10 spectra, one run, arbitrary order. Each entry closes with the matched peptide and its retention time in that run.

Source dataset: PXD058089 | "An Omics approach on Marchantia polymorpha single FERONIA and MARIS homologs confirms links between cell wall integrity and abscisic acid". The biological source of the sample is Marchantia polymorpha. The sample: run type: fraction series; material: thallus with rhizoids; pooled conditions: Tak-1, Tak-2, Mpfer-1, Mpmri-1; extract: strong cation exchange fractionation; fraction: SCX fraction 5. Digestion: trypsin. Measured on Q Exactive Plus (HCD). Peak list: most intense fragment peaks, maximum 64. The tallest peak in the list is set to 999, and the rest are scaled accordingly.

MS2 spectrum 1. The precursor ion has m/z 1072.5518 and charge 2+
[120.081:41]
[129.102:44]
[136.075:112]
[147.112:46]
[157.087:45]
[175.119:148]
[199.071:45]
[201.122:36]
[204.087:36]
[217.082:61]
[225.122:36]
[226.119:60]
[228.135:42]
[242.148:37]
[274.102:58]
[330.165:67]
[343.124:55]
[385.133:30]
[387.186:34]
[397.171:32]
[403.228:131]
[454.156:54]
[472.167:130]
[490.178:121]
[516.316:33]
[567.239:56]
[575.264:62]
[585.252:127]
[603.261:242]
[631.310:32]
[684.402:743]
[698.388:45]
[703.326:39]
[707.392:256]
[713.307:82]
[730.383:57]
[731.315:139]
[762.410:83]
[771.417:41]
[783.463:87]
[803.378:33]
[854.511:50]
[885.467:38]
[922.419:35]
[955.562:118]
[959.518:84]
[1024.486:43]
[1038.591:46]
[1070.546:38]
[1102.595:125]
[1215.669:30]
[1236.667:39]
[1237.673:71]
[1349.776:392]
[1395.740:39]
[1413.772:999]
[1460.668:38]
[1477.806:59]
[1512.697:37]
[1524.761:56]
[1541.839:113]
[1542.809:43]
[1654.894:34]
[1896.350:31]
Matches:
1. GDTSELQPTLM(ox)TAVPAILDR - 0.99
Fragment matches: 1413.77 (y13), 684.40 (y6), 1349.78 (y13-CH4SO), 707.39 (y13²⁺), 603.26 (b6), 175.12 (y1), 731.32 (b7), 403.23 (y3), 472.17 (b5-H2O), 585.25 (b6-H2O), 1102.60 (y10), 490.18 (b5), 955.56 (y9), 1541.84 (y14), 783.46 (y7), 762.41 (y14-H2O²⁺), 713.31 (b7-H2O), 330.17 (int(SEL)), 575.26 (a6), 217.08 (int(DT)), 226.12 (int(QP)), 274.10 (b3), 343.12 (b4-H2O), 854.51 (y8), 1038.59 (y10-CH4SO), 698.39 (y13-H2O²⁺), 199.07 (int(DT-H2O)), 1024.49 (b10-H2O), 771.42 (y14²⁺), 1395.74 (y13-H2O), 703.33 (a7), 1460.67 (b14), 242.15 (int(LQ)), 1654.89 (y15), 516.32 (y4), 631.31 (int(PTLM(ox)TA)), 1215.67 (y11)
RT: 87.3 min

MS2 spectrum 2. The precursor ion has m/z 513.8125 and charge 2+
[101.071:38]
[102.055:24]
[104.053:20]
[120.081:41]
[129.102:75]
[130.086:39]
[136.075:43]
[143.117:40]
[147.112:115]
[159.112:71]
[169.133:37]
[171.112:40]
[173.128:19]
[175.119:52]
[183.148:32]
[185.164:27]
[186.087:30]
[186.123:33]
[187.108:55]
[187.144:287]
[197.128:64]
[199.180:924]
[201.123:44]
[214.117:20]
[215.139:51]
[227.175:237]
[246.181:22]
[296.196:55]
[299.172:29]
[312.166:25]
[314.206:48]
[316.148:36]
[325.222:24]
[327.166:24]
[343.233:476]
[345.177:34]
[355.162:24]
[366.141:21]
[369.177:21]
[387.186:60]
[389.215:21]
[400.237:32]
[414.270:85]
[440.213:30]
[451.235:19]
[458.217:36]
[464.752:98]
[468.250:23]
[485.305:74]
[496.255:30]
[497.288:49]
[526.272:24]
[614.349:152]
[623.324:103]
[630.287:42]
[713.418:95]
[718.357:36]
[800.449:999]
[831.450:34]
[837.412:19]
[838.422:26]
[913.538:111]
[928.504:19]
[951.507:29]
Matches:
1. IISVEAAPVK - 0.99
Fragment matches: 800.45 (y8), 199.18 (a2), 343.23 (y3), 227.18 (b2), 614.35 (y6), 147.11 (y1), 913.54 (y9), 713.42 (y7), 414.27 (y4), 129.10 (y1-H2O), 485.31 (y5), 159.11 (int(SV-CO)), 197.13 (int(PV)), 387.19 (int(SVEA)), 187.11 (int(SV)), 296.20 (b3-H2O), 314.21 (b3), 201.12 (int(IS)), 130.09 (y1-NH3), 169.13 (int(PV-CO)), 316.15 (int(SVE)), 102.06 (imm(E)), 325.22 (y3-H2O), 246.18 (y2), 369.18 (int(EAAP)), 173.13 (int(IS-CO))
RT: 52.1 min

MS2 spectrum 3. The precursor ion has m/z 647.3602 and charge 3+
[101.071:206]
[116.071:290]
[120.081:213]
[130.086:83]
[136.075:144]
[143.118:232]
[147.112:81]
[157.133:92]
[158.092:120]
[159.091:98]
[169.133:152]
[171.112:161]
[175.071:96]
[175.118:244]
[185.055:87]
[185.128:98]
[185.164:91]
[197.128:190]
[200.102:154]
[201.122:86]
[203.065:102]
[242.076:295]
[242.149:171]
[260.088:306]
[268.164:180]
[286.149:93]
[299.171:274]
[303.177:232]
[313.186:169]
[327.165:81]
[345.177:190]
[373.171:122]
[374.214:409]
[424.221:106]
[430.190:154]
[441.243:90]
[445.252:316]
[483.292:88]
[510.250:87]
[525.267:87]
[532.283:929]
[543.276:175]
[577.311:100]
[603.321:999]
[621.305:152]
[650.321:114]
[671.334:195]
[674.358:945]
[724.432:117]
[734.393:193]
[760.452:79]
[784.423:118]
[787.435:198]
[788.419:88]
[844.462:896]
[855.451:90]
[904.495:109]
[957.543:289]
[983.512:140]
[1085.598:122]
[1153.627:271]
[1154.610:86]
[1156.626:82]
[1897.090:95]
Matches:
1. DSGIGIQLAQLGLAASAAGAR - 0.99
Fragment matches: 603.32 (y7), 674.36 (y8), 532.28 (y6), 844.46 (y10), 374.21 (y4), 445.25 (y5), 260.09 (b3), 242.08 (b3-H2O), 957.54 (y11), 299.17 (int(GIQ)), 1153.63 (b12), 175.12 (y1), 303.18 (y3), 143.12 (int(GI-CO)), 101.07 (imm(Q)), 787.44 (y9), 671.33 (b7), 345.18 (a4), 543.28 (b6), 242.15 (int(IQ)), 313.19 (int(QLA)), 171.11 (int(GI)), 200.10 (int(AQ)), 430.19 (b5), 983.51 (b10), 373.17 (b4), 1085.60 (y12), 158.09 (y1-NH3), 784.42 (b8), 904.50 (y20-NH3²⁺), 203.07 (b2), 185.13 (int(LA)), 175.07 (a2), 286.15 (y3-NH3), 157.13 (int(LA-CO)), 441.24 (int(QLAQ)), 855.45 (b9), 185.06 (b2-H2O), 525.27 (b6-H2O), 1156.63 (y13)
RT: 93.6 min

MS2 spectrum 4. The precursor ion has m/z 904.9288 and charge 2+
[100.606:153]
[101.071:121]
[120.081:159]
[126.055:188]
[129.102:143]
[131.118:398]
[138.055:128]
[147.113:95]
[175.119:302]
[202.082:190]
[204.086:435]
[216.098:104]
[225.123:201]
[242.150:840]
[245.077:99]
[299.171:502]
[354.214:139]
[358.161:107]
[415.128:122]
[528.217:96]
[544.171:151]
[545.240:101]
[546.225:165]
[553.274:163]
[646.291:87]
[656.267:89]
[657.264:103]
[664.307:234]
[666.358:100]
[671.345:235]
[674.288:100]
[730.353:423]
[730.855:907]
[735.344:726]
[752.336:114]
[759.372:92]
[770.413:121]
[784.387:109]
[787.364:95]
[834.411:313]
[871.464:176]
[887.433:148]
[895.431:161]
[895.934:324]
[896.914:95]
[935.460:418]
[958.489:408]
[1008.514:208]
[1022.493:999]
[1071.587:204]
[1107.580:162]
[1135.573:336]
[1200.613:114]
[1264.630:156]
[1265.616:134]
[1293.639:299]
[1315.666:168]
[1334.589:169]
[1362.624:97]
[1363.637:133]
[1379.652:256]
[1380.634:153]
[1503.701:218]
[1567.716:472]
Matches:
1. LQGMDELSTVANEM(ox)VR - 0.99
Fragment matches: 1022.49 (y9), 242.15 (b2), 735.34 (y6), 299.17 (b3), 1567.72 (y14), 935.46 (y8), 958.49 (y9-CH4SO), 1135.57 (y10), 834.41 (y7), 175.12 (y1), 1379.65 (y12), 671.35 (y6-CH4SO), 664.31 (y5), 1503.70 (y14-CH4SO), 225.12 (b2-NH3), 871.46 (y8-CH4SO), 1264.63 (y11), 1363.64 (y12-NH3 isotope), 770.41 (y7-CH4SO), 101.07 (imm(Q)), 1200.61 (y11-CH4SO), 358.16 (int(DEL)), 545.24 (b5), 245.08 (int(DE)), 1362.62 (y12-NH3), 528.22 (b5-NH3), 787.36 (b7), 759.37 (a7), 656.27 (b6-H2O), 646.29 (y5-H2O)
RT: 77.1 min

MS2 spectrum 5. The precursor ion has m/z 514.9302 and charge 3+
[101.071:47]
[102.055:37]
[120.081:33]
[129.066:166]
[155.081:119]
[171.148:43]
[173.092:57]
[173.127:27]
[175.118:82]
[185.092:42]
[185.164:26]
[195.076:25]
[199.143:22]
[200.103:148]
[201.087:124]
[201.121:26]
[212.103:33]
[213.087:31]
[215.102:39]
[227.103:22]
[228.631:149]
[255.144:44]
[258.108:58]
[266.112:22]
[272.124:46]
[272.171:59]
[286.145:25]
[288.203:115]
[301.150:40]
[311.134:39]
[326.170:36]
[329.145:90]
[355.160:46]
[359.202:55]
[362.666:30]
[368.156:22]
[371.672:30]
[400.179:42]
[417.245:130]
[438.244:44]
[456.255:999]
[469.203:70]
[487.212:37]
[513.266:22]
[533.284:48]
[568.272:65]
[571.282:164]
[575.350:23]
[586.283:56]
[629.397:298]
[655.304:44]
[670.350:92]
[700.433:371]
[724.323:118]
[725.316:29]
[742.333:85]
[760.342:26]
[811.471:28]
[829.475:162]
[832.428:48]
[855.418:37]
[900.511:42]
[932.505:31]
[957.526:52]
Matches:
1. NPSSTVSSLVDPSPR - 0.99
Fragment matches: 456.26 (y4), 571.28 (y5), 228.63 (y4²⁺), 670.35 (y6), 742.33 (b8-H2O), 175.12 (y1), 469.20 (b5-H2O), 568.27 (b6-H2O), 272.17 (y2), 586.28 (b6), 359.20 (y3), 272.12 (int(PSS)), 255.14 (y2-NH3), 438.24 (y4-H2O), 655.30 (b7-H2O), 185.09 (int(PS)), 215.10 (int(VD)), 487.21 (b5), 855.42 (b9-H2O), 212.10 (b2), 213.09 (int(DP)), 173.13 (int(TV-CO)), 201.12 (int(TV)), 760.34 (b8), 195.08 (b2-NH3), 286.15 (y5²⁺), 368.16 (b4-H2O)
Likely also present: AGAEALVELR, charge 2, m/z 514.79; its peaks: 129.07 (b2), 200.10 (b3), 288.20 (y2), 329.15 (b4), 400.18 (b5), 417.25 (y3), 513.27 (b6), 629.40 (y5), 700.43 (y6), 829.48 (y7), 900.51 (y8)
RT: 63.3 min

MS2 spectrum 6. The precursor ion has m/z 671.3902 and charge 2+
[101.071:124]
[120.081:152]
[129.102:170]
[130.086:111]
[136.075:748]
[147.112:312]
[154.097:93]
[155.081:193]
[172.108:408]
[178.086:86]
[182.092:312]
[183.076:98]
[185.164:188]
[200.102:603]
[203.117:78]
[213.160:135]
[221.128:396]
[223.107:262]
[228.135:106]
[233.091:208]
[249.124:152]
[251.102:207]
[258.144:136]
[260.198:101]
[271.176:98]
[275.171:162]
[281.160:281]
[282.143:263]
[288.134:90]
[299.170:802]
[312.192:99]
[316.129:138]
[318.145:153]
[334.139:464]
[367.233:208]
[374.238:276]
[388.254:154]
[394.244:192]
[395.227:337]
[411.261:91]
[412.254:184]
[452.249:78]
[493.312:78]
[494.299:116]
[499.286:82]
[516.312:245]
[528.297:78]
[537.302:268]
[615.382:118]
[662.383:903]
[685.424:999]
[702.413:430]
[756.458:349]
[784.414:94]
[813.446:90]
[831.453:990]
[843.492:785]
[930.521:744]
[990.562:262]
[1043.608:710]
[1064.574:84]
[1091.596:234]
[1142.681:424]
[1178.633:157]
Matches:
1. QAVLVESVQQIK - 0.99
Fragment matches: 831.45 (y7), 662.38 (precursor-H2O²⁺), 299.17 (b3), 930.52 (y8), 1043.61 (y9), 200.10 (b2), 702.41 (y6), 1142.68 (y10), 172.11 (a2), 395.23 (b4-NH3), 147.11 (y1), 182.09 (b2-H2O), 281.16 (b3-H2O), 282.14 (b3-NH3), 516.31 (y4), 394.24 (b4-H2O), 185.16 (int(VL-CO)), 412.25 (b4), 129.10 (y1-H2O), 1178.63 (b11-NH3), 388.25 (y3), 213.16 (int(VL)), 101.07 (a1), 615.38 (y5), 494.30 (b5-NH3), 130.09 (y1-NH3), 228.14 (int(VQ)), 260.20 (y2), 183.08 (b2-NH3), 271.18 (a3), 813.45 (y7-H2O), 1064.57 (b10-H2O), 499.29 (y4-NH3), 493.31 (b5-H2O)
Likely also present: YSTFSAPTIVQK, charge 2, m/z 671.36; its peaks: 251.10 (b2), 275.17 (y2), 374.24 (y3), 685.42 (y6), 756.46 (y7), 843.49 (y8), 990.56 (y9)
RT: 66.1 min

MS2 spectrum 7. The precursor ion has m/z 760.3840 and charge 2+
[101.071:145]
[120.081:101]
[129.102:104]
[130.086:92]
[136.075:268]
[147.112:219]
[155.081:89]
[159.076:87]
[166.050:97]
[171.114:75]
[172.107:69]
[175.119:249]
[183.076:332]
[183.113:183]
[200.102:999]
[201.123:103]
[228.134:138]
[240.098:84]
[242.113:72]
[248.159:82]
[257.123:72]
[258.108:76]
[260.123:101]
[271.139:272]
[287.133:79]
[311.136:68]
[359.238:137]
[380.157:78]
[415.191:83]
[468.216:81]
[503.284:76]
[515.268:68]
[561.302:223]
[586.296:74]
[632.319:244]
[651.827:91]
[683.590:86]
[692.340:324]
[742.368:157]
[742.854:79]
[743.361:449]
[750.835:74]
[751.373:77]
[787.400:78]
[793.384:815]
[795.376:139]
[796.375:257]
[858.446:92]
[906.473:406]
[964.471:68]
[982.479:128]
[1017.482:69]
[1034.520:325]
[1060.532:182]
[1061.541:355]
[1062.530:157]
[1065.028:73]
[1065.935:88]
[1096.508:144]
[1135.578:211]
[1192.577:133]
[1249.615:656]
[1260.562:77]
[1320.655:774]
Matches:
1. AQAGGTQLTMSDLAR - 0.99
Fragment matches: 200.10 (b2), 793.38 (y7), 1320.66 (y13), 1249.62 (y12), 906.47 (y8), 183.08 (b2-NH3), 1034.52 (y9), 692.34 (y6), 271.14 (b3), 175.12 (y1), 561.30 (y5), 1135.58 (y10), 101.07 (imm(Q)), 359.24 (y3), 651.83 (y13-H2O²⁺), 159.08 (int(GT)), 468.22 (b6-H2O), 287.13 (int(GTQ)), 751.37 (precursor-H2O²⁺), 257.12 (int(QAG)), 172.11 (a2), 311.14 (b4-NH3)
RT: 61.8 min

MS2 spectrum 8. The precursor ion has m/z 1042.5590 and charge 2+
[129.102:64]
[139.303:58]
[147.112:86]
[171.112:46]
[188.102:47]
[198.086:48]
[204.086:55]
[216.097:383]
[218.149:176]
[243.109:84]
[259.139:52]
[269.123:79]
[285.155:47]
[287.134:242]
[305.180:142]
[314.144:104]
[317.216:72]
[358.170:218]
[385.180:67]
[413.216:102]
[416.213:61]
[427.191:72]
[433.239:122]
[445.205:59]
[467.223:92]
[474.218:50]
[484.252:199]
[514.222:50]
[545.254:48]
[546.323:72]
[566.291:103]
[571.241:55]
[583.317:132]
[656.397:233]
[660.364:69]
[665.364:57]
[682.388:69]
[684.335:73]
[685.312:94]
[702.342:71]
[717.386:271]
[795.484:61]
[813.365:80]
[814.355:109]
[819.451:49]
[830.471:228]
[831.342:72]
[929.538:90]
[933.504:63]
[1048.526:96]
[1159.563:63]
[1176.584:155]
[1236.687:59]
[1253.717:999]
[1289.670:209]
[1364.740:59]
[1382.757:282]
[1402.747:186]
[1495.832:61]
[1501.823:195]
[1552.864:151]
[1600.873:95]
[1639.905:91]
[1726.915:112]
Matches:
1. NTAASSGLEPLNVLGNIQSAK - 0.90
Fragment matches: 1253.72 (y12), 216.10 (b2), 1382.76 (y13), 717.39 (y7), 287.13 (b3), 830.47 (y8), 358.17 (b4), 218.15 (y2), 1552.86 (y15), 305.18 (y3), 433.24 (y4), 1726.92 (y17), 814.36 (b9-NH3), 413.22 (int(GNIQ)), 685.31 (b8-NH3), 1639.91 (y16), 929.54 (y9), 147.11 (y1), 813.37 (b9-H2O), 269.12 (b3-H2O), 684.34 (b8-H2O), 546.32 (y5), 427.19 (b5-H2O), 702.34 (b8), 660.36 (y6), 129.10 (y1-H2O), 1495.83 (y14), 416.21 (y4-NH3), 1236.69 (y12-NH3), 1364.74 (y13-H2O), 445.21 (b5), 571.24 (b7-H2O), 259.14 (a3), 514.22 (b6-H2O), 198.09 (b2-H2O), 188.10 (a2), 285.16 (int(LGN)), 171.11 (int(GL))
RT: 86.2 min

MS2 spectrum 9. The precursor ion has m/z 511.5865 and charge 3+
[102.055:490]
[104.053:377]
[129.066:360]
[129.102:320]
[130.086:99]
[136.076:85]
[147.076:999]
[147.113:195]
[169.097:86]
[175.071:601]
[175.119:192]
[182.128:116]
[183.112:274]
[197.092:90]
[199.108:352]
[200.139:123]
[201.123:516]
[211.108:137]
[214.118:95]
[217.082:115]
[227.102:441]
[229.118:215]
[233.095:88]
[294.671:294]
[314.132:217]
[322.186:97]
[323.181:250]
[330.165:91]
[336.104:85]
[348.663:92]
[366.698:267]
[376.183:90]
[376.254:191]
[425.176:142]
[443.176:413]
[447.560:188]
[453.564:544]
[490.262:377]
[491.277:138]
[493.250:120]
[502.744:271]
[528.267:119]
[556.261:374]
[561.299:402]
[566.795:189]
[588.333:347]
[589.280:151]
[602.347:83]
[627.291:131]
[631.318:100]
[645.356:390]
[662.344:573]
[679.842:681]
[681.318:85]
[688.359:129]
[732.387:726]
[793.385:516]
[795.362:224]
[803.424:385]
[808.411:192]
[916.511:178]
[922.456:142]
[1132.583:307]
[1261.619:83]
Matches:
1. SSPESELASGPDTKK - 0.99
Fragment matches: 147.08 (a2), 732.39 (y7), 679.84 (y13²⁺), 175.07 (b2), 453.56 (y13³⁺), 102.06 (imm(E)), 443.18 (int(PESE)), 645.36 (y6), 803.42 (y8), 556.26 (int(PESEL)), 588.33 (y5), 129.10 (y1-H2O), 1132.58 (y11), 294.67 (y5²⁺), 366.70 (y7²⁺), 323.18 (y6²⁺), 314.13 (int(SPE)), 147.11 (y1), 376.25 (y3), 566.80 (y11²⁺), 916.51 (y9), 491.28 (y4), 631.32 (y12²⁺), 130.09 (y1-NH3), 330.17 (int(SEL)), 1261.62 (y12)
RT: 31.1 min

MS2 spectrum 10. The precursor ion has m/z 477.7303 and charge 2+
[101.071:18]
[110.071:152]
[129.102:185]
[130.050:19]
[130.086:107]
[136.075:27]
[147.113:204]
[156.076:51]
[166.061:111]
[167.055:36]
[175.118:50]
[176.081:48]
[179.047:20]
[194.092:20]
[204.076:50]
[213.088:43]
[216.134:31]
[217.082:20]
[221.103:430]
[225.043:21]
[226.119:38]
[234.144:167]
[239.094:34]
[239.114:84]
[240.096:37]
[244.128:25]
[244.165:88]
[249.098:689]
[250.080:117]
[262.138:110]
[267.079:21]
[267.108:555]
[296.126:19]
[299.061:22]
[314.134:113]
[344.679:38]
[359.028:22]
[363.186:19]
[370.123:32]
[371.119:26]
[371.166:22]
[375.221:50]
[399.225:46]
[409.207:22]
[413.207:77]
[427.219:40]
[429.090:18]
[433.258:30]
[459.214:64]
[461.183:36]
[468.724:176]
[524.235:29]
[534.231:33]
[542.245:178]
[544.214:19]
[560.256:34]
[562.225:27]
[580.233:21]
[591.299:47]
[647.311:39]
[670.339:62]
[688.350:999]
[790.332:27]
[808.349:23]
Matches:
1. EHPDTLDK - 0.99
Fragment matches: 688.35 (y6), 249.10 (b2-H2O), 267.11 (b2), 147.11 (y1), 129.10 (y1-H2O), 542.25 (int(PDTLD)), 468.72 (precursor-H2O²⁺), 110.07 (imm(H)), 314.13 (int(PDT)), 262.14 (y2), 130.09 (y1-NH3), 239.11 (a2), 413.21 (y7²⁺), 670.34 (y6-H2O), 375.22 (y3), 591.30 (y5), 213.09 (int(PD)), 427.22 (int(PDTL)), 344.68 (y6²⁺), 240.10 (b4²⁺), 461.18 (b4-H2O), 790.33 (b7-H2O), 562.23 (b5-H2O), 244.13 (y2-H2O), 808.35 (b7), 580.23 (b5), 217.08 (int(DT)), 296.13 (int(PDT-H2O))
RT: 7.5 min